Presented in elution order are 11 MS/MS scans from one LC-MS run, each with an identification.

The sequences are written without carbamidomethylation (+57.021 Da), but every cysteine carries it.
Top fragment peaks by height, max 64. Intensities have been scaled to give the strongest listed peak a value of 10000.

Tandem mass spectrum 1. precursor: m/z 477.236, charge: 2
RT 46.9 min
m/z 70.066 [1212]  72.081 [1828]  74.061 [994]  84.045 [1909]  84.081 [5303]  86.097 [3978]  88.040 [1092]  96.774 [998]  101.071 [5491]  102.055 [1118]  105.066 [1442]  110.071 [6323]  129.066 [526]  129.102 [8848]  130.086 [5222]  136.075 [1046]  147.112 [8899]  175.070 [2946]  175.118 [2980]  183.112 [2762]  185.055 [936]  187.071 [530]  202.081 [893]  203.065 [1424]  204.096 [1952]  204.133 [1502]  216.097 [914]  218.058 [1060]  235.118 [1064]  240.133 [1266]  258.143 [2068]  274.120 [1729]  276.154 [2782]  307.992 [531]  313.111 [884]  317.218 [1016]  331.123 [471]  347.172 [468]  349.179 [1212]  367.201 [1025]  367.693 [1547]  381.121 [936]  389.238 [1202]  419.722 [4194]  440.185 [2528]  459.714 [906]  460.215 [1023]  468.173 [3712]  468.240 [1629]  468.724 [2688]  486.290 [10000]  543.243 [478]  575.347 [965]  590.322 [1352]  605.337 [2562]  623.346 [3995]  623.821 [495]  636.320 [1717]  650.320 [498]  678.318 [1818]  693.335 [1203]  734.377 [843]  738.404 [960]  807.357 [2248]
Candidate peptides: {"DSQHPIEK": 0.99}
Theoretical neutral mass: 952.4614 Da; Bonds covered: 7 of 7; Residues whose order the peaks leave open: none
Identified fragments:
70.066 → imm. P
84.045 → imm. E-H2O
84.081 → imm. K-NH3
86.097 → imm. L/I
88.040 → a1
101.071 → imm. Q
102.055 → imm. E
110.071 → imm. H
129.102 → y1-H2O
130.086 → y1-NH3
147.112 → y1
175.070 → a2
185.055 → b2-H2O
203.065 → b2
216.097 → SQ internal
235.118 → HP internal
258.143 → y2-H2O
276.154 → y2
313.111 → b3-H2O
331.123 → b3
367.201 → y6-H2O++
367.693 → y6-NH3++
389.238 → y3
419.722 → y7++
468.724 → precursor-NH3++
486.290 → y4
605.337 → y5-H2O
623.346 → y5
650.320 → a6
678.318 → b6
734.377 → y6-NH3
807.357 → b7

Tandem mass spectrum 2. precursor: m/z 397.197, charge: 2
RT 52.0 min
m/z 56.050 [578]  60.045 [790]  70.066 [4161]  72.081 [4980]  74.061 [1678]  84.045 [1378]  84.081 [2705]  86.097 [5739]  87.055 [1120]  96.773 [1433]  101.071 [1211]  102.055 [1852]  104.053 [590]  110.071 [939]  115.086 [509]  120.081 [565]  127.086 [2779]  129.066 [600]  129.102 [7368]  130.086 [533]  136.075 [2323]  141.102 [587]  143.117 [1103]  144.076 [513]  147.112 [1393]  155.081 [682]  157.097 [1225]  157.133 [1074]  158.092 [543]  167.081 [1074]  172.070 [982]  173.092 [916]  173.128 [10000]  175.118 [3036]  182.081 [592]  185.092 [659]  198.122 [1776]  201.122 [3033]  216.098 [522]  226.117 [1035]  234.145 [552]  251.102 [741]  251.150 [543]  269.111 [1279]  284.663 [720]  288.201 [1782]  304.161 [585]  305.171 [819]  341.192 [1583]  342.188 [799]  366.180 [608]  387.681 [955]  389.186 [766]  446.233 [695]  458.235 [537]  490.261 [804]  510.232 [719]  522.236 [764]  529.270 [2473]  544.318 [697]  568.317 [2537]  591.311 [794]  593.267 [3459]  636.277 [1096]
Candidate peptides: {"SLAAM[+15.9949]ER": 0.95}
Theoretical neutral mass: 792.3800 Da; Bonds covered: 4 of 6; Residues whose order the peaks leave open: S1-L2, A4-M5
Identified fragments:
60.045 → a1
84.045 → imm. E-H2O
86.097 → imm. L/I
102.055 → imm. E
104.053 → imm. M
158.092 → y1-NH3
173.128 → a2
175.118 → y1
201.122 → b2
304.161 → y2
458.235 → y4-CH4SO
522.236 → y4
529.270 → y5-CH4SO
593.267 → y5

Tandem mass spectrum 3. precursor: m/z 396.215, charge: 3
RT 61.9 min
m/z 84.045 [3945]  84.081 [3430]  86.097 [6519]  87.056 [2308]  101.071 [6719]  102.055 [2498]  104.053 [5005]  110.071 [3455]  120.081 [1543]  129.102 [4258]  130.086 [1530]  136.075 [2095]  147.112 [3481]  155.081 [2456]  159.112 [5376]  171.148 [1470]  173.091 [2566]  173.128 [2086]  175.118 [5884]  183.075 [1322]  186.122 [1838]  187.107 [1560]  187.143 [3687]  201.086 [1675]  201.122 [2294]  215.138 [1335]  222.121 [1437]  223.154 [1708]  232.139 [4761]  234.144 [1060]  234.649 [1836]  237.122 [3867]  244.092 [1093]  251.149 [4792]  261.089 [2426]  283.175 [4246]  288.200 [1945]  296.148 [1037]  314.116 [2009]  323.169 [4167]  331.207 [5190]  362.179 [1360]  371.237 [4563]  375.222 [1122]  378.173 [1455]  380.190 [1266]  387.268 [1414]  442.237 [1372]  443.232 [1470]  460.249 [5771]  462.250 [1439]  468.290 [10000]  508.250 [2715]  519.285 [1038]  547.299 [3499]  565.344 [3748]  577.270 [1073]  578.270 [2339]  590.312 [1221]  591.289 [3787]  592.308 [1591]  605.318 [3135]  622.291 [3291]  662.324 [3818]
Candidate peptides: {"HLEQNPPPVR": 0.99}
Theoretical neutral mass: 1185.6255 Da; Bonds covered: 7 of 9; Residues whose order the peaks leave open: H1-L2, P8-V9
Identified fragments:
84.045 → imm. E-H2O
86.097 → imm. L/I
87.056 → imm. N
101.071 → imm. Q
102.055 → imm. E
110.071 → imm. H
175.118 → y1
186.122 → y3++
223.154 → a2
234.649 → y4++
251.149 → b2
283.175 → y5++
362.179 → b3-H2O
371.237 → y3
380.190 → b3
468.290 → y4
508.250 → b4
565.344 → y5
622.291 → b5

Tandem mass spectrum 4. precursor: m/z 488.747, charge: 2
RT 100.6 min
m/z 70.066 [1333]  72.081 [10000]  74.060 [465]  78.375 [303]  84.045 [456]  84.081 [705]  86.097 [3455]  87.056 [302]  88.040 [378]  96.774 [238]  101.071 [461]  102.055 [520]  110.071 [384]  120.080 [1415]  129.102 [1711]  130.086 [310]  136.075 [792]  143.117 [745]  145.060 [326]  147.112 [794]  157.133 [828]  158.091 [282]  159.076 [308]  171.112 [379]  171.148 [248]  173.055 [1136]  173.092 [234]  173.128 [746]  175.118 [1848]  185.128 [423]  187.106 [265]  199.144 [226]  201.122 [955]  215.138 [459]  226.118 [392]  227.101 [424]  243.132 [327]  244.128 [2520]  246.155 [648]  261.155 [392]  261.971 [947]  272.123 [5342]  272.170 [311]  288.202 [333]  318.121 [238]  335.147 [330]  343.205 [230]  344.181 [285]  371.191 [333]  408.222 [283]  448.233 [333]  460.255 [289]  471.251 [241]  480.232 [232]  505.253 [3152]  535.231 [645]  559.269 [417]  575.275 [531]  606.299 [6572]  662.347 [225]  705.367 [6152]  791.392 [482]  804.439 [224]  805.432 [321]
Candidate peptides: {"DGVVTGLCR": 0.99}
Theoretical neutral mass: 975.4808 Da; Bonds covered: 7 of 8; Residues whose order the peaks leave open: D1-G2
Identified fragments:
72.081 → imm. V
74.060 → imm. T
86.097 → imm. L/I
88.040 → a1
143.117 → GL-CO internal
145.060 → a2
158.091 → y1-NH3
159.076 → TG internal
171.112 → GL internal
171.148 → VV-CO internal
173.055 → b2
173.128 → VT-CO internal
175.118 → y1
199.144 → VV internal
201.122 → VT internal
244.128 → a3
272.123 → b3
318.121 → y2-NH3
335.147 → y2
344.181 → y6-H2O++
371.191 → b4
448.233 → y3
480.232 → precursor-NH3++
505.253 → y4
606.299 → y5
705.367 → y6
804.439 → y7

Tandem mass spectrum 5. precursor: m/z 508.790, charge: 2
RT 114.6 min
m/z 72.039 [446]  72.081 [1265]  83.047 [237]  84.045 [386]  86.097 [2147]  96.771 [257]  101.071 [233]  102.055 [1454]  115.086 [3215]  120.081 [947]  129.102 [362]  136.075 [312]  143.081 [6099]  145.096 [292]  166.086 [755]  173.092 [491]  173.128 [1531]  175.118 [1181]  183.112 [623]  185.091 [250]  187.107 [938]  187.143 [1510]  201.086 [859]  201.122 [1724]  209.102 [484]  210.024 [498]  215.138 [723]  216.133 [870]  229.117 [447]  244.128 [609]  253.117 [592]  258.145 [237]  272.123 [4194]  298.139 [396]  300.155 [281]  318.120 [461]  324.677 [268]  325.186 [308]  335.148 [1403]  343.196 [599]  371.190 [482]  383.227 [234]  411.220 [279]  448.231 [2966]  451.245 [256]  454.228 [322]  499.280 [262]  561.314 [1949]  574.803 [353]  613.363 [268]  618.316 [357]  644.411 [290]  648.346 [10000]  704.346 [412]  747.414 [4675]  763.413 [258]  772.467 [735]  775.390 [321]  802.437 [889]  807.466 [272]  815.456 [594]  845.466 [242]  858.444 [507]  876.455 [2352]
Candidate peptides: {"TIAIINTDR": 0.85}
Theoretical neutral mass: 1015.5662 Da; Bonds covered: 3 of 8; Residues whose order the peaks leave open: T1-I2, A3-I4, I5-D8
Identified fragments:
86.097 → imm. L/I
175.118 → y1
187.143 → a2
215.138 → b2
618.316 → y5
802.437 → y7
Another precursor seems to contribute: AAEVSLICR (2+), giving b2 143.081, b3 272.123, y2 335.148, b4 371.190, y3 448.231, y4 561.314, y5 648.346, y6 747.414, y7 876.455

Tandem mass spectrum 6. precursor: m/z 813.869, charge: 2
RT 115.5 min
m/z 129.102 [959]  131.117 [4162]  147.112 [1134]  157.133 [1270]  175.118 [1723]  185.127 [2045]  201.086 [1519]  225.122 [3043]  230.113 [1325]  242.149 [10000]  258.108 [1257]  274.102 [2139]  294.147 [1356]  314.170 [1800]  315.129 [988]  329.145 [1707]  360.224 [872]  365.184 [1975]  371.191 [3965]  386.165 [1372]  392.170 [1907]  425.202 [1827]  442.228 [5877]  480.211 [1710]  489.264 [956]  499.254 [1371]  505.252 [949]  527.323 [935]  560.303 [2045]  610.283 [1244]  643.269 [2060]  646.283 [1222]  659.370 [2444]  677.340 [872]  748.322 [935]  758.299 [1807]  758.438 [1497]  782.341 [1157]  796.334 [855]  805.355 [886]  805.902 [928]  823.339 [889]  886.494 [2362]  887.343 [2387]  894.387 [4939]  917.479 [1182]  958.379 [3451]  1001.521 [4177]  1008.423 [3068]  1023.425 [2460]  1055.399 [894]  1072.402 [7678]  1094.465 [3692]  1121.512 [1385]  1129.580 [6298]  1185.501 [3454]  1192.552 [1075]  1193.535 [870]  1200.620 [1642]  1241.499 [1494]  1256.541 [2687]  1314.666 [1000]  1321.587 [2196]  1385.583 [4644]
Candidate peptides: {"LQEAINAEDYDAM[+15.9949]K": 0.99}
Theoretical neutral mass: 1625.7243 Da; Bonds covered: 11 of 13; Residues whose order the peaks leave open: L1-Q2, I5-N6
Identified fragments:
129.102 → y1-H2O
147.112 → y1
225.122 → b2-NH3
242.149 → b2
294.147 → y2
314.170 → EAI internal
315.129 → NAE internal
329.145 → QEA internal
365.184 → y3
371.191 → b3
425.202 → b4-NH3
442.228 → b4
480.211 → y4
643.269 → y5
748.322 → y13-H2O++
758.299 → y6
805.355 → precursor-NH3++
823.339 → y7-CH4SO
887.343 → y7
958.379 → y8
1008.423 → y9-CH4SO
1055.399 → y9-NH3
1121.512 → y10-CH4SO
1185.501 → y10
1256.541 → y11
1321.587 → y12-CH4SO
1385.583 → y12

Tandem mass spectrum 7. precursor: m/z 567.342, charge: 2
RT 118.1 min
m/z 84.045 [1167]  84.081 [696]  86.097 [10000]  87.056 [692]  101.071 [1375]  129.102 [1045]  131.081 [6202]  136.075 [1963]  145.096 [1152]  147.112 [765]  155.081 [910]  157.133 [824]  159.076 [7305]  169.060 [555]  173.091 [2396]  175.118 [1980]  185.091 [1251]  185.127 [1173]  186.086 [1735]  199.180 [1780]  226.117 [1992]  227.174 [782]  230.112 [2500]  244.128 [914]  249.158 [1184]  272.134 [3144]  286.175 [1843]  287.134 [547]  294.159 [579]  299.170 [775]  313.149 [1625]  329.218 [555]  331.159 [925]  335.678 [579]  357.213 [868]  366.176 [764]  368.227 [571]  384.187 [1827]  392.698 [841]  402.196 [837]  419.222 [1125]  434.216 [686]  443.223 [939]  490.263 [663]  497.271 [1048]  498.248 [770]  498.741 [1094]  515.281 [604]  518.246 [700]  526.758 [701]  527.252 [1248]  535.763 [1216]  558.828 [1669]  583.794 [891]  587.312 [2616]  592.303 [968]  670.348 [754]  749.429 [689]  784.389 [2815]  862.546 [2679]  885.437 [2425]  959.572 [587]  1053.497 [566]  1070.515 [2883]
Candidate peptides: {"RDPAPVLPLR": 0.90}
Theoretical neutral mass: 1132.6717 Da; Bonds covered: 3 of 9; Residues whose order the peaks leave open: R1-D2, P3-L7, P8-L9
Identified fragments:
86.097 → imm. L/I
175.118 → y1
272.134 → b2
368.227 → y3-NH3
558.828 → precursor-NH3++
749.429 → b7
862.546 → y8
959.572 → b9

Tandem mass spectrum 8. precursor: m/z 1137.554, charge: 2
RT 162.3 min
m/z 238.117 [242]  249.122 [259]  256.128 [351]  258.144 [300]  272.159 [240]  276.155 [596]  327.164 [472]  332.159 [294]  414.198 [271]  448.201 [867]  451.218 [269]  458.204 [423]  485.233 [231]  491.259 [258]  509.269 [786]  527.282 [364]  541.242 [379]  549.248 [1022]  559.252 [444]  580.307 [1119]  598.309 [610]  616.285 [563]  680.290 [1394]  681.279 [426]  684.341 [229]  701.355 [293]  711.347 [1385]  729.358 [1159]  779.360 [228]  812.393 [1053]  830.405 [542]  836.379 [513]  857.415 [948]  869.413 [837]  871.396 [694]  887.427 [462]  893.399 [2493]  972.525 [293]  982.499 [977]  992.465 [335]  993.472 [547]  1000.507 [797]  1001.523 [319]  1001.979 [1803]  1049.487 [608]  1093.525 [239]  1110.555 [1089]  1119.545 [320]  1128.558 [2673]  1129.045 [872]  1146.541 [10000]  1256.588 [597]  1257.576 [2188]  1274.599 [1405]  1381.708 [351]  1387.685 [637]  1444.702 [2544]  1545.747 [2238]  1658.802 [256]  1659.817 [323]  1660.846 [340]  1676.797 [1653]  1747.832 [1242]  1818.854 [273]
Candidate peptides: {"LGTPSAAMTGIQPGVGGVMTGDEK": 0.99}
Theoretical neutral mass: 2273.1032 Da; Bonds covered: 18 of 23; Residues whose order the peaks leave open: L1-T3, P4-S5, G21-D22, E23-K24
Identified fragments:
238.117 → GTP-H2O internal
256.128 → GTP internal
258.144 → y2-H2O
272.159 → b3
276.155 → y2
327.164 → PSAA internal
448.201 → y4
458.204 → PSAAM internal
509.269 → b6-H2O
527.282 → b6
549.248 → y5
559.252 → PSAAMT internal
580.307 → b7-H2O
680.290 → y6
711.347 → b8-H2O
729.358 → b8
779.360 → y7
812.393 → b9-H2O
830.405 → b9
836.379 → y8
869.413 → b10-H2O
887.427 → b10
893.399 → y9
982.499 → b11-H2O
992.465 → y10
993.472 → y21-NH3++
1000.507 → b11
1001.979 → y21++
1049.487 → y11
1110.555 → b12-H2O
1128.558 → b12
1129.045 → precursor-NH3++
1146.541 → y12
1256.588 → y13-H2O
1257.576 → y13-NH3
1274.599 → y13
1381.708 → b15
1387.685 → y14
1444.702 → y15
1545.747 → y16
1676.797 → y17
1747.832 → y18
1818.854 → y19

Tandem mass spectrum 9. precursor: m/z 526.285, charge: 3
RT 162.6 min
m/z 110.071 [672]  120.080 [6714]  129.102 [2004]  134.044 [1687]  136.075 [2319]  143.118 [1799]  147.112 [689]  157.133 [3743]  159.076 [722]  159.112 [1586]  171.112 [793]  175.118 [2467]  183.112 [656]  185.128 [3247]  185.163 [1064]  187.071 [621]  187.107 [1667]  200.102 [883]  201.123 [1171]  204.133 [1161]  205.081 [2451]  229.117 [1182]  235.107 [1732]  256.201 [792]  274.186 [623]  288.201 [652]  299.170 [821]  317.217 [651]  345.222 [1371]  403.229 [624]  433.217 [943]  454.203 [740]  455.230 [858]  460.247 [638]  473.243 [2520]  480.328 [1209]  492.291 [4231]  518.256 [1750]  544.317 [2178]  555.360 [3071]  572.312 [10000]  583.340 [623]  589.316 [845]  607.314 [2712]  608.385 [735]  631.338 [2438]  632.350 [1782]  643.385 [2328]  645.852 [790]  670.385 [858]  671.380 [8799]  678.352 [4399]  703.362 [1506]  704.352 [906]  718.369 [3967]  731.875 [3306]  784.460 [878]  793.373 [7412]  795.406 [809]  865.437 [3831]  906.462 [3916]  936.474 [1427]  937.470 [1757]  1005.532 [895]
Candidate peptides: {"RGASTVVLDADFGLR": 0.99}
Theoretical neutral mass: 1575.8369 Da; Bonds covered: 10 of 14; Residues whose order the peaks leave open: R1-T5
Identified fragments:
120.080 → imm. F
143.118 → GL-CO internal
159.076 → AS internal
171.112 → GL internal
175.118 → y1
183.112 → TV-H2O internal
187.071 → DA internal
201.123 → TV internal
229.117 → LD internal
288.201 → y2
345.222 → y3
455.230 → b5-H2O
473.243 → b5
492.291 → y4
544.317 → a6
572.312 → b6
607.314 → y5
643.385 → a7
671.380 → b7
678.352 → y6
784.460 → b8
793.373 → y7
906.462 → y8
1005.532 → y9

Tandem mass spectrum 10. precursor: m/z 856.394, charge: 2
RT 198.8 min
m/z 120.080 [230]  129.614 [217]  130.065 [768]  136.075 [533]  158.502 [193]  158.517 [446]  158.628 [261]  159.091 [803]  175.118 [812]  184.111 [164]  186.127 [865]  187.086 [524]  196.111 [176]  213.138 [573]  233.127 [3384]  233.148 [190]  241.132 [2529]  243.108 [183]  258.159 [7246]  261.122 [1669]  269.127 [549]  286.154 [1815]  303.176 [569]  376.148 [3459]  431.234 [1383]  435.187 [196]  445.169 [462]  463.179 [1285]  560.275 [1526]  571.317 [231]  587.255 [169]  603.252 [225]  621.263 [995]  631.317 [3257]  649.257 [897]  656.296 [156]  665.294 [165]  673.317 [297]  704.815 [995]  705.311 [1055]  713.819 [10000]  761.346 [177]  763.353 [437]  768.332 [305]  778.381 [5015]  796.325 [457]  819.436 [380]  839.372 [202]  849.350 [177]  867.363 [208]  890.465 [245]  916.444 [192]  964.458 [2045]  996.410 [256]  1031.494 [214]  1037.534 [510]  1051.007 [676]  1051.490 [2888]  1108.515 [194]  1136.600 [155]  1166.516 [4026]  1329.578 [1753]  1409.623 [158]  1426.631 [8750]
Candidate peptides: {"WVPYDSWFAEQQR": 0.99}
Theoretical neutral mass: 1710.7791 Da; Bonds covered: 12 of 12; Residues whose order the peaks leave open: none
Identified fragments:
120.080 → imm. F
136.075 → imm. Y
159.091 → imm. W
175.118 → y1
233.127 → PY-CO internal
258.159 → a2
261.122 → PY internal
286.154 → b2
303.176 → y2
376.148 → PYD internal
431.234 → y3
463.179 → PYDS internal
560.275 → y4
631.317 → y5
649.257 → PYDSW internal
665.294 → y10++
704.815 → y11-H2O++
705.311 → y11-NH3++
713.819 → y11++
763.353 → y12++
778.381 → y6
796.325 → PYDSWF internal
964.458 → y7
1051.490 → y8
1166.516 → y9
1329.578 → y10
1426.631 → y11

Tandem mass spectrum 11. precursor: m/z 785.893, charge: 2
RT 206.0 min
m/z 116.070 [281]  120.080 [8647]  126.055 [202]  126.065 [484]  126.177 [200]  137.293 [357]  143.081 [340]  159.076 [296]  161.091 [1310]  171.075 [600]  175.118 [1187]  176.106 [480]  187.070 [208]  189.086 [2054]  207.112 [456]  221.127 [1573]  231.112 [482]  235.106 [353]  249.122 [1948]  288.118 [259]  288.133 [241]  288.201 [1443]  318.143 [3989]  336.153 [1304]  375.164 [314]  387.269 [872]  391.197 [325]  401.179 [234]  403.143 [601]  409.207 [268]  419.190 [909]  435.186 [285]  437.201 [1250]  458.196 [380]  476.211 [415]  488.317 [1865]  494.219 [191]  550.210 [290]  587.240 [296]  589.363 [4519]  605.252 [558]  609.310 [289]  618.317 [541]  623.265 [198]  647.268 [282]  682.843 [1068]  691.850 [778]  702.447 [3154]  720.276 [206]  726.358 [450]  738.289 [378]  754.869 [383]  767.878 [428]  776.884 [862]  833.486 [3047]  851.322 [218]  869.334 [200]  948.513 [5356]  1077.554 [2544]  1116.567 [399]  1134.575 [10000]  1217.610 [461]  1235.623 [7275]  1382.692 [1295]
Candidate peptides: {"TSFTGEDMLTTVLR": 0.99}
Theoretical neutral mass: 1569.7709 Da; Bonds covered: 12 of 13; Residues whose order the peaks leave open: T1-S2
Identified fragments:
120.080 → imm. F
159.076 → TG internal
161.091 → a2
171.075 → b2-H2O
175.118 → y1
187.070 → GE internal
189.086 → b2
207.112 → SF-CO internal
221.127 → FT-CO internal
231.112 → FT-H2O internal
235.106 → SF internal
249.122 → FT internal
288.118 → TGE internal
288.201 → y2
318.143 → b3-H2O
336.153 → b3
387.269 → y3
403.143 → TGED internal
409.207 → a4
419.190 → b4-H2O
435.186 → FTGE internal
437.201 → b4
476.211 → b5-H2O
488.317 → y4
494.219 → b5
589.363 → y5
605.252 → b6-H2O
609.310 → y11-H2O++
618.317 → y11++
623.265 → b6
682.843 → y12-H2O++
691.850 → y12++
702.447 → y6
720.276 → b7-H2O
726.358 → y13-H2O++
738.289 → b7
776.884 → precursor-H2O++
833.486 → y7
851.322 → b8-H2O
869.334 → b8
948.513 → y8
1077.554 → y9
1116.567 → y10-H2O
1134.575 → y10
1217.610 → y11-H2O
1235.623 → y11
1382.692 → y12

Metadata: The sample: organism: Synechococcus; treatment: cyanophage infection. The proteins underwent trypsin digestion. The peptide ions were fragmented by HCD; the mass spectrometer was Q Exactive.